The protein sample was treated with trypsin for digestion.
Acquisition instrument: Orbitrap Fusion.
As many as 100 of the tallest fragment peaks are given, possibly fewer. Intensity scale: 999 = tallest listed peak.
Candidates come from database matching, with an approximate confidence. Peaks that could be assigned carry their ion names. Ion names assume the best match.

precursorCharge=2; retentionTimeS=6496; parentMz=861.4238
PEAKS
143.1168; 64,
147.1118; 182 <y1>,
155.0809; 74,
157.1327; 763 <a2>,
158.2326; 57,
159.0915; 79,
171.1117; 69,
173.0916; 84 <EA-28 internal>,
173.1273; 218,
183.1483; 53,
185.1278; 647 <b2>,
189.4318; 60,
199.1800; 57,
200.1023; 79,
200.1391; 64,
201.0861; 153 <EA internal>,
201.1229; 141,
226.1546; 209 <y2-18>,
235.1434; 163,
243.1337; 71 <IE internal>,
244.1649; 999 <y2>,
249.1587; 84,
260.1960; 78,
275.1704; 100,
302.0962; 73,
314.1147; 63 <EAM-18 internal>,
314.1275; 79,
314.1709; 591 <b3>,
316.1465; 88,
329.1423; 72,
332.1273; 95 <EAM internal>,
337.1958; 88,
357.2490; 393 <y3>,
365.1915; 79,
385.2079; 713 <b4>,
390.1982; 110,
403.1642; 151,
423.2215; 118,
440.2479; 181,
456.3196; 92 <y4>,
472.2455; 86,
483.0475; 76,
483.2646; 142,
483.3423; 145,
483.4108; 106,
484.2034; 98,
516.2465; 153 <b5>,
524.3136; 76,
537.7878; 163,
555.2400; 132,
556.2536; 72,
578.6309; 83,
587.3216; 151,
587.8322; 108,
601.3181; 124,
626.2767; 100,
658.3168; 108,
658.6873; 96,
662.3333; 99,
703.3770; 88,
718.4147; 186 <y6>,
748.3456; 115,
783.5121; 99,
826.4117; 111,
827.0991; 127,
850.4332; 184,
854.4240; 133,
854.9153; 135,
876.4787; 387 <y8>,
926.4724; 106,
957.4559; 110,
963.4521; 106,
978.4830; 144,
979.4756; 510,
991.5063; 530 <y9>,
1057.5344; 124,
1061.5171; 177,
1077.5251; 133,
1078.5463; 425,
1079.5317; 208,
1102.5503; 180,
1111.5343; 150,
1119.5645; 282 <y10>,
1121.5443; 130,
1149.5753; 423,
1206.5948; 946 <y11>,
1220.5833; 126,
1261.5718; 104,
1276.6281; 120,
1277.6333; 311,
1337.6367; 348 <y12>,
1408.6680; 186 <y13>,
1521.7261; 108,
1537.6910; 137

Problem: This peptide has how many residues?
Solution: Number of residues: 16.

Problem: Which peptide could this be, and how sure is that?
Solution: AIEAMSQDGTFDVLPK
Posterior probability: 99%

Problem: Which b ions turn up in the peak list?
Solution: b2, b3, b4 and b5.

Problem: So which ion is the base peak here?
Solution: The peak at m/z 244.1649 comes from y2, that is, the last 2 residues (PK), charge 1+.

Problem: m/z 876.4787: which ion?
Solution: The signal at m/z 876.4787 corresponds to y8, namely the last 8 residues (GTFDVLPK), charge 1+.